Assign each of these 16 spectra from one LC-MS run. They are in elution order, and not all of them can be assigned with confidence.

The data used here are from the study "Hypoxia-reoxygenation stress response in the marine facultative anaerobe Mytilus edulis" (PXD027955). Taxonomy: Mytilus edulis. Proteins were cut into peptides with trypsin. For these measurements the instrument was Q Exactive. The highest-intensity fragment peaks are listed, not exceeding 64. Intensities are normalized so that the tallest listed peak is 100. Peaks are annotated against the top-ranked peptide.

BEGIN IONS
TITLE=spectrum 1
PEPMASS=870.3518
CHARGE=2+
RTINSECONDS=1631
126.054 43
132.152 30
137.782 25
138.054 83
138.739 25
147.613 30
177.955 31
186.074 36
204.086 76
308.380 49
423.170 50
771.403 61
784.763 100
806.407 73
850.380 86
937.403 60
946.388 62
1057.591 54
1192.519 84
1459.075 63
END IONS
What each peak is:
- y8, 850.380
- y9, 937.403
- y12, 1192.519
Putative peptide: C(cam)SSPDPASSPESTSSDK via the M+1 peak, probability 0.60; else another sequence or form, probability 0.40
Precursor neutral mass: 1738.689 Da (M+1 peak)

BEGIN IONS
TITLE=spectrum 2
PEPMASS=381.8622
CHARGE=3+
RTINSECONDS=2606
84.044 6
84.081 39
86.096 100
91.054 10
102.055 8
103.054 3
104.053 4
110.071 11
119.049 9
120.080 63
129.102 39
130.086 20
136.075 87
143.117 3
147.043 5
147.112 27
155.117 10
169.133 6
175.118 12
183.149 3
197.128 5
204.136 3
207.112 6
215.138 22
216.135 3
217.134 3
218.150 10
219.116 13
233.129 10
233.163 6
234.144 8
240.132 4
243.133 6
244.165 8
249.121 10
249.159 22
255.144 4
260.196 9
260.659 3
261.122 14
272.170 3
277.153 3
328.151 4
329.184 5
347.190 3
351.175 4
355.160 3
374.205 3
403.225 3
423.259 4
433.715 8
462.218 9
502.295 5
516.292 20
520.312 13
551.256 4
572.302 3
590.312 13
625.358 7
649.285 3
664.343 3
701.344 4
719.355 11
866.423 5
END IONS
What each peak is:
- E-H2O immonium, 84.044
- K-NH3 immonium, 84.081
- L/I immonium, 86.096
- E immonium, 102.055
- F immonium, 120.080
- y1-H2O, 129.102
- y1-NH3, 130.086
- Y immonium, 136.075
- y1, 147.112
- y2, 218.150
- a2, 249.159
- b2, 277.153
- y3-H2O, 329.184
- y3, 347.190
- y6-H2O++, 351.175
- y7++, 433.715
- y4, 462.218
- y5-H2O, 572.302
- y5, 590.312
- y6-H2O, 701.344
- y6, 719.355
- y7, 866.423
Putative peptide: YIFEKDEAK via the M+1 peak, probability 0.99
Chemical formula: C53H79N11O17 | From protein: HPGDS (MEDL_51915, A0A8S3UA15) | Precursor neutral mass: 1142.565 Da (M+1 peak)

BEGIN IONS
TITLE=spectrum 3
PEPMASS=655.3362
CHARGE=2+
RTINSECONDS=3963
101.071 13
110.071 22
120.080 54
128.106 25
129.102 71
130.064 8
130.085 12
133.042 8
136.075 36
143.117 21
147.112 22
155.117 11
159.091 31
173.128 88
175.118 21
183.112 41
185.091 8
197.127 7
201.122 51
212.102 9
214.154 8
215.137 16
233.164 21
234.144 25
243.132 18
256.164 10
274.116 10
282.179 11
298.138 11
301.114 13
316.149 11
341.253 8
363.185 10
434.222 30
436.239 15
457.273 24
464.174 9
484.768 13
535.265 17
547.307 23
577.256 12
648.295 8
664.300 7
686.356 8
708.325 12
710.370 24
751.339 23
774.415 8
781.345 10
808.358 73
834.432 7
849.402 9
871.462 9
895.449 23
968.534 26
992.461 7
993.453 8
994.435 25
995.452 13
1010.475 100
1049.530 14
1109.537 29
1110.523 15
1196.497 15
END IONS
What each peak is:
- Q immonium, 101.071
- y1-H2O, 129.102
- y1-NH3, 130.085
- Y immonium, 136.075
- y1, 147.112
- a2, 173.128
- b2-H2O, 183.112
- b2, 201.122
- y2, 234.144
- b3-H2O, 282.179
- TVN(deam)-H2O internal, 298.138
- N(deam)GQ internal, 301.114
- TVN(deam) internal, 316.149
- y3, 363.185
- y4, 434.222
- N(deam)GQY internal, 464.174
- y5, 547.307
- y6, 710.370
- y8, 895.449
- y9-H2O, 992.461
- y9-NH3, 993.453
- y9, 1010.475
- y10, 1109.537
Putative peptide: VTVN(deam)GQYLAESK, probability 0.99
Chemical formula: C57H92N14O21 | Precursor mass error: +1.3 ppm | From protein: PLXNA (MEDL_1020, A0A8S3PQ76) | Precursor neutral mass: 1308.658 Da

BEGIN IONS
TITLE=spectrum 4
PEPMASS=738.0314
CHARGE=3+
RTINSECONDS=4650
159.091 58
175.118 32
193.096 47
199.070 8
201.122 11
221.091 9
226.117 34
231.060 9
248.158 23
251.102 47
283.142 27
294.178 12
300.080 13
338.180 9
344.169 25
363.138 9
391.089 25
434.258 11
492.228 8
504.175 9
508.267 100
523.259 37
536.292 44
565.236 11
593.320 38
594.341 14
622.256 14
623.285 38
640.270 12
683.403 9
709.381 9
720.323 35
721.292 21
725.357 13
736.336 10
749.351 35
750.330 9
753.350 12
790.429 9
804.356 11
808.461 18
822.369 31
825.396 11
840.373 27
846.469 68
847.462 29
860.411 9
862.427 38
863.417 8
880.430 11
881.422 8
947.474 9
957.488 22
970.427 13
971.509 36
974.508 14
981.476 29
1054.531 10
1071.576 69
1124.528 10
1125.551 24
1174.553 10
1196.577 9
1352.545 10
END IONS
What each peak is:
- W immonium, 159.091
- y2, 248.158
- b3-H2O, 363.138
- y4, 434.258
- y11++, 536.292
- b5-H2O, 565.236
- y12++, 593.320
- b6-H2O, 622.256
- b6, 640.270
- a7, 725.357
- b7-NH3, 736.336
- b7, 753.350
- b8-H2O, 822.369
- b8, 840.373
- y9, 846.469
- y10-NH3, 957.488
- y10, 974.508
- y11, 1071.576
Putative peptide: ENHTTGLSWNPQGGNALSVTK via the M+1 peak, probability 0.85; else another sequence or form, probability 0.15
Chemical formula: C94H147N29O33 | From protein: CAP1_2 (MEDL_35363, A0A8S3SJS5) | Precursor neutral mass: 2211.072 Da (M+1 peak)

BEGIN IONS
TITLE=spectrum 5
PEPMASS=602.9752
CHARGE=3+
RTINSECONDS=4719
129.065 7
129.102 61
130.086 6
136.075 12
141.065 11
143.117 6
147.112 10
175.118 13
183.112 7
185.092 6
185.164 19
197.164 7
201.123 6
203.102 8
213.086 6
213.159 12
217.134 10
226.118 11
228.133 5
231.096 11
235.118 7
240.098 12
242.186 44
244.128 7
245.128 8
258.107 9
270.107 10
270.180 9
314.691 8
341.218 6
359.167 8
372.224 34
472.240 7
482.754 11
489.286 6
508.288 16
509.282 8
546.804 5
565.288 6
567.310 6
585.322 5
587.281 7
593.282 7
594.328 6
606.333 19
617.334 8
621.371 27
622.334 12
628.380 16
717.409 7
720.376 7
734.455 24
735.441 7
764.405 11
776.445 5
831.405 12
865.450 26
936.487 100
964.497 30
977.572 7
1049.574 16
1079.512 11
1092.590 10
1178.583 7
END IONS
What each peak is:
- y1-H2O, 129.102
- y1-NH3, 130.086
- b2-H2O, 141.065
- y1, 147.112
- b3-H2O, 270.107
- y3, 372.224
- y8++, 482.754
- y4, 509.282
- y5, 606.333
- y6, 720.376
- y8, 964.497
- y10, 1178.583
Putative peptide: GTEQVIVDPFNPHPQK via the M+1 peak, probability 0.90; else GTEQ(deam)VIVDPFNPHPQK, probability 0.10
A deamidated peptide is hard to tell from a heavier isotope of the unmodified one.
Chemical formula: C81H124N22O25 | From protein: E3 ubiquitin-protein ligase CBL (MEDL_9530, A0A8S3QJ78) | Precursor neutral mass: 1805.904 Da (M+1 peak)

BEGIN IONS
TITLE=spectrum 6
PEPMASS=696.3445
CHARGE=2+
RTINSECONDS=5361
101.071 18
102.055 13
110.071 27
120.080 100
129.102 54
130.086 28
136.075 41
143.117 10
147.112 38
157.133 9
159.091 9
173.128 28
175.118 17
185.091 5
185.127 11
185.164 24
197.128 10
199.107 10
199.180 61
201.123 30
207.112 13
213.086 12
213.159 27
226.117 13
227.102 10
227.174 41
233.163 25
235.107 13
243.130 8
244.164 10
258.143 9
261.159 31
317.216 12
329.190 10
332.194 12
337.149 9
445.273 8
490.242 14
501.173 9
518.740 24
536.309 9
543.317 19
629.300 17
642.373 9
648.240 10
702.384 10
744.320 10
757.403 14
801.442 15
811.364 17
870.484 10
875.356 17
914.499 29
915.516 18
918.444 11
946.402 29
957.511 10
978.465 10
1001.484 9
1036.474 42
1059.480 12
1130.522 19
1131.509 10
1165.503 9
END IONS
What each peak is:
- E immonium, 102.055
- F immonium, 120.080
- y1, 175.118
- a2, 233.163
- b2, 261.159
- y3, 329.190
- b3, 332.194
- b4, 445.273
- y6, 629.300
- y7, 744.320
- y8, 875.356
- y9, 946.402
- y10, 1059.480
- y11, 1130.522
Putative peptide: FLALAMDNGEGPR via the M+1 peak, probability 0.99
Chemical formula: C60H95N17O19S | From protein: Neural-cadherin (MEDL_43753, A0A8S3TQ54) | Precursor neutral mass: 1390.674 Da (M+1 peak)

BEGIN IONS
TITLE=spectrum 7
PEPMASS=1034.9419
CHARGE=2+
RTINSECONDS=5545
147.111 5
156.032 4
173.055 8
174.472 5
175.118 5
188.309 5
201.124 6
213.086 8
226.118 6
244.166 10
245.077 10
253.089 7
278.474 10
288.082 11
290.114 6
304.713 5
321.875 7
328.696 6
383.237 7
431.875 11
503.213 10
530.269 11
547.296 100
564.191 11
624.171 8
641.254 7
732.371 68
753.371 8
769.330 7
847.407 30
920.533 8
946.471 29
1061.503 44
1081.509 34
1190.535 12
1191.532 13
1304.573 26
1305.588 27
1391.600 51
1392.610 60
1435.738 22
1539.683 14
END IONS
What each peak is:
- DG internal, 173.055
- y1, 175.118
- a2, 201.124
- QP internal, 226.118
- DE internal, 245.077
- DGD internal, 288.082
- y5-NH3, 530.269
- y5, 547.296
- y7, 732.371
- y8, 847.407
- y9, 946.471
- y10, 1061.503
- y11, 1190.535
- y11 isotope, 1191.532
- y12, 1305.588
- y13, 1392.610
- y14, 1539.683
Putative peptide: IDGDEFSN(deam)EDVDGQPGAFR, probability 0.90
Chemical formula: C87H125N23O36 | Precursor mass error: +1.7 ppm | From protein: RP-L5e (MEDL_49987, A0A8S3U208) | Precursor neutral mass: 2067.869 Da

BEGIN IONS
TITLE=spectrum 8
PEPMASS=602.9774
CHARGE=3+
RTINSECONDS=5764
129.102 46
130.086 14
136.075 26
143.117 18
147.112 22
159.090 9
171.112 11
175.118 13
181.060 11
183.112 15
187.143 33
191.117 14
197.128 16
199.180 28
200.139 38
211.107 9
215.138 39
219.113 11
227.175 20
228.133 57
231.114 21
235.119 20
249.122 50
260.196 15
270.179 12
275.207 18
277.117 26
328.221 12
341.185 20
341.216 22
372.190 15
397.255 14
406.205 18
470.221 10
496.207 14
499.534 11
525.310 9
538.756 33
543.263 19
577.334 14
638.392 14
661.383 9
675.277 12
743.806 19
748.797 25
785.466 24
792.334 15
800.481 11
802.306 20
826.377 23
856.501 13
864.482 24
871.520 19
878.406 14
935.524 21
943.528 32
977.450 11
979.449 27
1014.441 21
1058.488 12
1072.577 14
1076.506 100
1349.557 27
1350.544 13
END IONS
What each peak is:
- y1-H2O, 129.102
- y1-NH3, 130.086
- y1, 147.112
- a2, 249.122
- y2, 275.207
- b2, 277.117
- ILN internal, 341.216
- b3-H2O, 372.190
- y9++, 538.756
- y7, 878.406
- y8, 979.449
- y9-H2O, 1058.488
- y9, 1076.506
Putative peptide: EFILNIPTEEETDKK via the M+1 peak, probability 0.90
Chemical formula: C80H128N18O29 | From protein: Methyltransferase-like protein 17, mitochondrial (MEDL_7524, A0A8S3QBD3) | Precursor neutral mass: 1805.910 Da (M+1 peak)

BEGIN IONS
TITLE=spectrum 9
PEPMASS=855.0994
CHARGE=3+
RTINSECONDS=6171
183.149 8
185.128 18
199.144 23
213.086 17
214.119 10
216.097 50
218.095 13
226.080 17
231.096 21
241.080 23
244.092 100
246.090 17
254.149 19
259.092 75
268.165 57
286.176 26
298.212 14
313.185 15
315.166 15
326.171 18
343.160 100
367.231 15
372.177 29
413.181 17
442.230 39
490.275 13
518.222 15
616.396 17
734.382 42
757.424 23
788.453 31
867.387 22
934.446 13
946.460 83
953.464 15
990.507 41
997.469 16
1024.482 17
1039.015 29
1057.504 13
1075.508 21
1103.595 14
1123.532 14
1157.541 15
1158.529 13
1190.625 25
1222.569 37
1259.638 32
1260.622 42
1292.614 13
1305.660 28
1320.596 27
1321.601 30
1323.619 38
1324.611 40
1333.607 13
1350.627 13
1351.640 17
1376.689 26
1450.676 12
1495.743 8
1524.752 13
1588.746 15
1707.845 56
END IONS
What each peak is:
- a2, 231.096
- b2-H2O, 241.080
- b2, 259.092
- b3, 372.177
- y6, 757.424
- y18++, 1039.015
- b20++, 1158.529
- y12, 1450.676
- b14-NH3, 1495.743
Putative peptide: EEIIPIAAHHDQTGEYPWEVVK via the M+2 peak, probability 0.45; else another sequence or form, probability 0.55
Precursor neutral mass: 2562.276 Da (M+2 peak)

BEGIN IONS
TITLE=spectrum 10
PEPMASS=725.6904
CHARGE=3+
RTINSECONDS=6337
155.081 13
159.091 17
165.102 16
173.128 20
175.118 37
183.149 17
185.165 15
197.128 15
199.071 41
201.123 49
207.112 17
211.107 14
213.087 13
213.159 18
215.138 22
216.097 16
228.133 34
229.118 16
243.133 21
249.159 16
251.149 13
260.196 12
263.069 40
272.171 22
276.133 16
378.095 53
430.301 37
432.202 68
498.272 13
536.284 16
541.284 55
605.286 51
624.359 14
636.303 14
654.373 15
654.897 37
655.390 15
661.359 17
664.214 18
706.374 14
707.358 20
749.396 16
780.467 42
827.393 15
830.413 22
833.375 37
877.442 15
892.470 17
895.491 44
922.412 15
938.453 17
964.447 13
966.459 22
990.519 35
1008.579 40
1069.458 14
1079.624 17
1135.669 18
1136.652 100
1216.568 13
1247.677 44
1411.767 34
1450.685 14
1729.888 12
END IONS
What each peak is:
- b2-CH4SO, 199.071
- y2, 260.196
- b2, 263.069
- b3, 378.095
- y4, 430.301
- b6, 664.214
- y13++, 706.374
- y7, 780.467
- y8, 895.491
- y9, 1008.579
- y10, 1079.624
- y11, 1136.652
- y12-NH3, 1247.677
- y13, 1411.767
Putative peptide: M(ox)DDANTVFQGALDNHVGLIK via the M+1 peak, probability 0.98
Chemical formula: C93H148N26O32S | From protein: S-adenosyl-L-methionine-dependent tRNA 4-demethylwyosine synthase TYW1 (MEDL_38476, A0A8S3SUK6) | Precursor neutral mass: 2174.049 Da (M+1 peak)

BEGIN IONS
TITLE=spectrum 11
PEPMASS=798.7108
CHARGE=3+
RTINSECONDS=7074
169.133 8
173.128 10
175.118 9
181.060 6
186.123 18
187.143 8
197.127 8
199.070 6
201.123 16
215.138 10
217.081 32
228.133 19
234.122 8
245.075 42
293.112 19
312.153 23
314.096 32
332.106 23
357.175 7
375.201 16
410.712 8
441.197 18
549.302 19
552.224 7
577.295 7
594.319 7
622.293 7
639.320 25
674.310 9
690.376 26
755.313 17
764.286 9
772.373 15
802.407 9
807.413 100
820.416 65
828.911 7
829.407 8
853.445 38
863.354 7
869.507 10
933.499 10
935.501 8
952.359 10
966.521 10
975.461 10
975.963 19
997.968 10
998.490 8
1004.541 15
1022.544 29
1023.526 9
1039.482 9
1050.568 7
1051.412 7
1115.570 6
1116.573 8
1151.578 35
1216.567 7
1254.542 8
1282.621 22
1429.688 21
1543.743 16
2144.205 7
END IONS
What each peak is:
- SL-CO internal, 173.128
- y1, 175.118
- SL internal, 201.123
- a2, 217.081
- IN internal, 228.133
- b2, 245.075
- YE internal, 293.112
- b3-H2O, 314.096
- b3, 332.106
- EIN internal, 357.175
- INF internal, 375.201
- y5-NH3, 622.293
- y5, 639.320
- y13++, 772.373
- y7, 807.413
- y14++, 828.911
- y14++ isotope, 829.407
- y8, 935.501
- y9-H2O, 1004.541
- y9, 1022.544
- y10, 1151.578
- y11, 1282.621
- y12, 1429.688
- y13, 1543.743
Putative peptide: DESLYEINFMESKPAPGFYR via the M+1 peak, probability 0.99
Chemical formula: C109H157N25O34S | From protein: Dolichyl-diphosphooligosaccharide--protein glycosyltransferase subunit 2 (MEDL_56107, A0A8S3UP20) | Precursor neutral mass: 2393.111 Da (M+1 peak)

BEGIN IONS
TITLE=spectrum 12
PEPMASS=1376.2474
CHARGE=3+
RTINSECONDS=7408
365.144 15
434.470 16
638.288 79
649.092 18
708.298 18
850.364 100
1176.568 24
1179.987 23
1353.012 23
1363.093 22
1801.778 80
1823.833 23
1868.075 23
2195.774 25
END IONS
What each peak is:
- b4, 365.144
- y5, 638.288
- y7, 850.364
- y11, 1176.568
- y22++, 1179.987
Putative peptide: YGGSC(cam)PSGFSTGFIYWDDEDNANANSHGGVLPDGEYNR via the M+1 peak, probability 0.45; else another sequence or form, probability 0.55
Precursor neutral mass: 4125.720 Da (M+1 peak)

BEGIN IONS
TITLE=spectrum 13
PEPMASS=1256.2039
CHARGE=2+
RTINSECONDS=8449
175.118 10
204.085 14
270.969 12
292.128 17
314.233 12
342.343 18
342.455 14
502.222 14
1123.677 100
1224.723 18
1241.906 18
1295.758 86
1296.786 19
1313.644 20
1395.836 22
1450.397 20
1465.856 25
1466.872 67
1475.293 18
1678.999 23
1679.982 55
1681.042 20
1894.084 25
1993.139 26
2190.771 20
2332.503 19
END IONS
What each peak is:
- y1, 175.118
- b2, 292.128
- b4-NH3, 502.222
- y11, 1123.677
- y12, 1224.723
- y13, 1295.758
- y15, 1465.856
- y15 isotope, 1466.872
- y17, 1678.999
Putative peptide: QYNIVDVNVAVATPAGLITPIVSR via the M+1 peak, probability 0.70; else QYNIVDVN(deam)VAVATPAGLITPIVSR, probability 0.20
A deamidated peptide is hard to tell from a heavier isotope of the unmodified one.
From protein: Acetyltransferase component of pyruvate dehydrogenase complex (MEDL_46351, A0A8S3TJ82) | Precursor neutral mass: 2510.393 Da (M+1 peak)

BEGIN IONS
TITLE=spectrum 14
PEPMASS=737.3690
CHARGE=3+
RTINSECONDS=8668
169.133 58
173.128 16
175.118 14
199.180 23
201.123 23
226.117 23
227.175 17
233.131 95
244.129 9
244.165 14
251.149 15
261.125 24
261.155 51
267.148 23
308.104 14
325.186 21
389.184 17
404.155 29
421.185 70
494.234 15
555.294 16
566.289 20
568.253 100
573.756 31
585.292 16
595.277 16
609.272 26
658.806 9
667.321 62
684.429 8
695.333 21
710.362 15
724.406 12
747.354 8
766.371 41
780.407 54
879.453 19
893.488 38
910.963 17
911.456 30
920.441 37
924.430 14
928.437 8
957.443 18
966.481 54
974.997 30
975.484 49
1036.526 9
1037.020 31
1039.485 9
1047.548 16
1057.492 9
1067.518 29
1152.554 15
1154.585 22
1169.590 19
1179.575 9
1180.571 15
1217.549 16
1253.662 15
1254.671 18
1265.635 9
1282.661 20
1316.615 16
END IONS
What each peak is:
- LL-CO internal, 199.180
- LL internal, 227.175
- a2, 233.131
- y2-NH3, 244.129
- b2, 261.125
- y2, 261.155
- FC(cam) internal, 308.104
- b3-CH4SO, 325.186
- b3, 389.184
- y3-NH3, 404.155
- y3, 421.185
- y4, 568.253
- b9++, 573.756
- b10++, 609.272
- b11++, 658.806
- y5, 667.321
- y12++, 724.406
- y6, 780.407
- y7, 893.488
- y15++, 910.963
- b10, 1217.549
- b11, 1316.615
Putative peptide: M(ox)LQEDELRDAVLLVFC(cam)NK via the M+1 peak, probability 0.99
Chemical formula: C95H157N25O31S2 | From protein: ADP-ribosylation factor (MEDL_42377, A0A8S3TKM9) | Precursor neutral mass: 2209.085 Da (M+1 peak)

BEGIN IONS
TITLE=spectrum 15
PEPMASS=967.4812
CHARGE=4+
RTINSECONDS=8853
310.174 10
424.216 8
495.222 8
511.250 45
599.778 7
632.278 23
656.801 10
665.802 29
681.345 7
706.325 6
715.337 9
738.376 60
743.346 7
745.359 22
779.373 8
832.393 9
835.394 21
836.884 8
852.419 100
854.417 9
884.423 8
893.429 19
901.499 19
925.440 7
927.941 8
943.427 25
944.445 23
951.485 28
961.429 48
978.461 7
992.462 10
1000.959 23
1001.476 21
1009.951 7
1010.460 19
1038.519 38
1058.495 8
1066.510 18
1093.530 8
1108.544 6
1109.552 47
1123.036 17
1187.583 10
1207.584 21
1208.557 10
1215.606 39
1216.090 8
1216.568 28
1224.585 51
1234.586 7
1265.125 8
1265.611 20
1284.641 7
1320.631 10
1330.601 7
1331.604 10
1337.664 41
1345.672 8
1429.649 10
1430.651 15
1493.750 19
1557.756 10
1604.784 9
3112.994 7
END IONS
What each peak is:
- y2, 310.174
- y3, 424.216
- b4, 495.222
- y4, 511.250
- b11-H2O++, 599.778
- b5, 632.278
- b12-H2O++, 656.801
- b12++, 665.802
- y6, 681.345
- b13-H2O++, 706.325
- b13++, 715.337
- y7, 738.376
- b6, 745.359
- b14++, 779.373
- b7, 832.393
- y8-NH3, 835.394
- b15++, 836.884
- y8, 852.419
- b16-H2O++, 884.423
- b16++, 893.429
- b17-H2O++, 927.941
- b8-H2O, 943.427
- y9, 951.485
- b8, 961.429
- b18++, 1010.460
- y10, 1038.519
- b9, 1058.495
- y11, 1109.552
- b21++, 1187.583
- b22-NH3++, 1207.584
- b22++, 1216.090
- b11, 1216.568
- y12, 1224.585
- b23++, 1265.611
- y13-NH3, 1320.631
- b12, 1330.601
- b12 isotope, 1331.604
- y13, 1337.664
- b13, 1429.649
- b13 isotope, 1430.651
- y15, 1493.750
- b14, 1557.756
- y16-NH3, 1604.784
Putative peptide: EVEHHISEPSANVQN(deam)LSM(ox)LLQGVIDASVNGGISNYK, probability 0.55; else EVEHHISEPSANVQNLSM(ox)LLQGVIDASVNGGISNYK via the M+1 peak, probability 0.30; else another sequence or form, probability 0.15
A deamidated peptide is hard to tell from a heavier isotope of the unmodified one.
Precursor neutral mass: 3865.896 Da

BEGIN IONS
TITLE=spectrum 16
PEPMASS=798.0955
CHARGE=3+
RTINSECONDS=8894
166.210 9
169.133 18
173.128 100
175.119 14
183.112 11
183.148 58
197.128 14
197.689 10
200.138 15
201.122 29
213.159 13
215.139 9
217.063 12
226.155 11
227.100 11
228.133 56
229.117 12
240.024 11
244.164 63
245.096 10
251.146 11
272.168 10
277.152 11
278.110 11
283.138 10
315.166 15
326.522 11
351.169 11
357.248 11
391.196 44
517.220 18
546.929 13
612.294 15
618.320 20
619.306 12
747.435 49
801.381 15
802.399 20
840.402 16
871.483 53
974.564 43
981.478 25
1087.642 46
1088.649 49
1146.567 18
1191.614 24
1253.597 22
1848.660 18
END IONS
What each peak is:
- a2, 173.128
- b2-H2O, 183.112
- b2, 201.122
- y2-H2O, 226.155
- y2, 244.164
- b3, 315.166
- y3, 357.248
- NIY internal, 391.196
- b5, 517.220
- b6-H2O, 612.294
- y6, 747.435
- y8, 974.564
- y9, 1087.642
- y9 isotope, 1088.649
Putative peptide: SINSDINNLM(ox)SVINIYNILPK via the M+1 peak, probability 0.85; else another sequence or form, probability 0.15
Chemical formula: C105H175N27O34S | From protein: ADCK (MEDL_39351, A0A8S3SXF7) | Precursor neutral mass: 2391.265 Da (M+1 peak)